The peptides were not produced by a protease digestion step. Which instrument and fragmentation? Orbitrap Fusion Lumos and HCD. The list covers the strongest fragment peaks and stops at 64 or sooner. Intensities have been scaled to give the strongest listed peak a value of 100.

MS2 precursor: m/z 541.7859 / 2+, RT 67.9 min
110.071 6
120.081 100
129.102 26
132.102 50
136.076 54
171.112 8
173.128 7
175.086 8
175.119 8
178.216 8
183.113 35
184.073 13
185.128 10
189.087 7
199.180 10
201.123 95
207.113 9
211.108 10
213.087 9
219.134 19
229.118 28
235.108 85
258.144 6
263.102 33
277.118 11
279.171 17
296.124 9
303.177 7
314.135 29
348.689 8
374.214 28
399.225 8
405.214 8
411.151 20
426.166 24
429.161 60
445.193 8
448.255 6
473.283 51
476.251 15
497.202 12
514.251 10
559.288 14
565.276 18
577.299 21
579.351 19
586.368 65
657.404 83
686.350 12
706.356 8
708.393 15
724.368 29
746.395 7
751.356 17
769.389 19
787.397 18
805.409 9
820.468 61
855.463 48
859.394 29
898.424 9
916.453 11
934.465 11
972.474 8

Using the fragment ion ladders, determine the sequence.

Neutral precursor mass: 1081.557 Da, from m/z 541.7859 at charge 2+.

From a start of water plus a proton (19.018), the y ions read from the C-terminal end:
y1 175.119: +156.101 = R
y2 303.177: +128.058 = Q
y3 374.214: +71.037 = A
y4 473.283: +99.069 = V
y5 586.368: +113.085 = L/I
y6 657.404: +71.036 = A
y7 820.468: +163.064 = Y
Spacing between the final y ion and MH+: 262.10 = possibly D + F, or M + M

Beginning at a proton (1.007), read the b ions from the N-terminus:
b2 263.102: +262.095 = possibly D + F, or M + M
b3 426.166: +163.064 = Y
b4 497.202: +71.036 = A

So far the sequence reads (262.095 Da)YALVAQR, with masses in place of the unread parts. Leu and Ile weigh the same, so both are written L.

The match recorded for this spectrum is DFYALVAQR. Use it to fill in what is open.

The gap of 262.095 is DF, calculated 262.095.
The whole peptide comes to 1081.556 Da, against 1081.557 measured.

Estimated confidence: firm, 99%
Identified fragments:
- 175.119: y1
- 303.177: y2
- 374.214: y3
- 473.283: y4
- 586.368: y5
- 657.404: y6
- 820.468: y7
- 263.102: b2
- 426.166: b3
- 497.202: b4
- 235.108: a2
- 171.112: internal VA
- 185.128: internal AL
- 120.081: imm F
- 136.076: imm Y